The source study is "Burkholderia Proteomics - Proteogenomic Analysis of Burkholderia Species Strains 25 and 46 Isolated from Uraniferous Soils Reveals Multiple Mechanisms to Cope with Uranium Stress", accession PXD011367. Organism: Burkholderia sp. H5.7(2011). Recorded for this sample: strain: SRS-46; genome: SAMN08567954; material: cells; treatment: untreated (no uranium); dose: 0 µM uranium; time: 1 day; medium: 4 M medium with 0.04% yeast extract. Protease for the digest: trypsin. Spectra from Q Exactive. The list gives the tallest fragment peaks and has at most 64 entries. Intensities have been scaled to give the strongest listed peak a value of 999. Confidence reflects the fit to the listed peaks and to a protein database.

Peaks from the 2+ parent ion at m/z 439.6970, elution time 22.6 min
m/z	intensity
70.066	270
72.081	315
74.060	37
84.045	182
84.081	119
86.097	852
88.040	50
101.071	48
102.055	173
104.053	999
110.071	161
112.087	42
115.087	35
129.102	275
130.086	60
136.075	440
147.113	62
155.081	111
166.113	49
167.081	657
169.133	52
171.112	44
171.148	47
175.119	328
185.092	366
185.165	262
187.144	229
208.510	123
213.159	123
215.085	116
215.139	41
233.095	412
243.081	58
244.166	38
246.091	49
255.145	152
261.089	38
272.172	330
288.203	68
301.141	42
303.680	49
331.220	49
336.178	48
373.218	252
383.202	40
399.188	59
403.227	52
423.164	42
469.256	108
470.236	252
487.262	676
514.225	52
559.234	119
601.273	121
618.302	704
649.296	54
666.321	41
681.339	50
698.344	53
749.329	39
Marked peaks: y1 +R at 175.119, y2 +P at 272.172, y3 +T at 373.218, y4 +N at 487.262, y5 +M at 618.302, b2 +EM at 261.089, y2-NH3 at 255.145, y4-H2O at 469.256, y4-NH3 at 470.236, y5-NH3 at 601.273, y5-NH3(2+) at 301.141, b2-H2O at 243.081, a1 at 102.055, a2 at 233.095, MN internal at 246.091, Imm-P at 70.066, Imm-T at 74.060, Imm-E-H2O at 84.045, Imm-M at 104.053, Imm-R-NH3 at 112.087
Candidates, best first:
- EMMNTPR (confidence 0.99)
Mods: none
Mass error: +1.0 ppm
Share of listed intensity explained: 49%
Bond coverage: 5 of 6
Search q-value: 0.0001